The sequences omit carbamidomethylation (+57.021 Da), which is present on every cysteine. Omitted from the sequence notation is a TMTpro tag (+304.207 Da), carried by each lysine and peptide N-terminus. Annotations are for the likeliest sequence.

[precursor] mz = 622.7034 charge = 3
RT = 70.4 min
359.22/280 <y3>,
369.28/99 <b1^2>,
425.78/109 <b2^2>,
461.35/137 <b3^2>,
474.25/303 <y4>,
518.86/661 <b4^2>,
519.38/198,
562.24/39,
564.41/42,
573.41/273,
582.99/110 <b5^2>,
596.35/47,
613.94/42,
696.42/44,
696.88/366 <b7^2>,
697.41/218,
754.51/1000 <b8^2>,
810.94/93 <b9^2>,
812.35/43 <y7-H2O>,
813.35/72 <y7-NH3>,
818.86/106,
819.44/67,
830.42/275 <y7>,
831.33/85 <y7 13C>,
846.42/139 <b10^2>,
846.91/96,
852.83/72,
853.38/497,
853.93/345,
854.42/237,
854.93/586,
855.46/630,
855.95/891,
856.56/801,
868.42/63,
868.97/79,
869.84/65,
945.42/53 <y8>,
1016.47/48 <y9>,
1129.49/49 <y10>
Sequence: KLADQLDDLAR
P(correct): 99%
Modifications: only the fixed ones | Formula: C69[13C]14H142N18[15N]4O25 | Precursor mass error: +0.9 ppm | Explained intensity: 42% | Cleavages seen: 9 of 10 | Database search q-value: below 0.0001 | Stretches of unproven order: L6-D7

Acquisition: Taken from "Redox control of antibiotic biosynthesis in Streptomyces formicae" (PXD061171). The sample analysed here came from Streptomyces formicae. Digestion of the proteins employed trypsin. The mass spectrometer used was Orbitrap Eclipse, with CID as the fragmentation method. Fragment tolerance: 0.5 m/z.